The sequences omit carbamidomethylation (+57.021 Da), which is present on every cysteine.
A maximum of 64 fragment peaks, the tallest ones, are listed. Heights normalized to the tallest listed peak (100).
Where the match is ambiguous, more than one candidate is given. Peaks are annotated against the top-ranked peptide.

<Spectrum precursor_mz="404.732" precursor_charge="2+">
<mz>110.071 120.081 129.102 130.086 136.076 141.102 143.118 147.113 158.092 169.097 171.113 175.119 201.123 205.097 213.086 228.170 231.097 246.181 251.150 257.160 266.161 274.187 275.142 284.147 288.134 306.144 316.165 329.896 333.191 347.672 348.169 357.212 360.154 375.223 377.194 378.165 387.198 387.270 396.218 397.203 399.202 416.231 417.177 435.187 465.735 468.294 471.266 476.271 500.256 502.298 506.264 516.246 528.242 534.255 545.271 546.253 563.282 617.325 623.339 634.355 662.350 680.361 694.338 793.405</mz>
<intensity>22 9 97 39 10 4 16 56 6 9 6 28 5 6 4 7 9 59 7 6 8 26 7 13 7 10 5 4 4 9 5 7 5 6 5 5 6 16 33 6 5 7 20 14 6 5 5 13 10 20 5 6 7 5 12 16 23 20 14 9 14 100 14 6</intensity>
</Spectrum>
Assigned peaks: y1+ +K at 147.11, y2+ +V at 246.18, y3+ +E at 375.22, y4+ +T at 476.27, y5+ +F at 623.34, y6+ +G at 680.36, b3+ +KGF at 333.19, b5+ +TE at 563.28, b6+ +V at 662.35, y1-H2O+ at 129.10, y1-NH3+ at 130.09, y2-H2O+ at 228.17, y3-H2O+ at 357.21, b2-NH3+ at 169.10, b3-NH3+ at 316.17, b4-H2O+ at 416.23, b5-H2O+ at 545.27, b5-NH3+ at 546.25, a6+ at 634.36, precursor-NH3++ at 396.22, int. GF at 205.10, int. TE-H2O at 213.09, int. TE at 231.10, int. GFT-H2O at 288.13, int. GFT at 306.14, int. FTE-H2O at 360.15, int. FTE at 378.17, int. GFTE at 435.19, Imm-F at 120.08
Call: KGFTEVK
Reliability: firm
Modified residues: none
Formula: C37H61N9O11
Monoisotopic mass: 807.4491 Da
Matched intensity: 63%
Bond coverage: 6 of 6
Organism: Homo sapiens
Observed mass: 807.449 Da
Stretches of unproven order: none

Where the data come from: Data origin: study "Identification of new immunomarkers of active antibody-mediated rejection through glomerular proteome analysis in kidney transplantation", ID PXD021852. This sample is of Homo sapiens origin. Conditions of this sample: material: laser-microdissected glomeruli from FFPE kidney allograft biopsy. Digestion was done with trypsin. The instrument in this experiment was Orbitrap Fusion Lumos.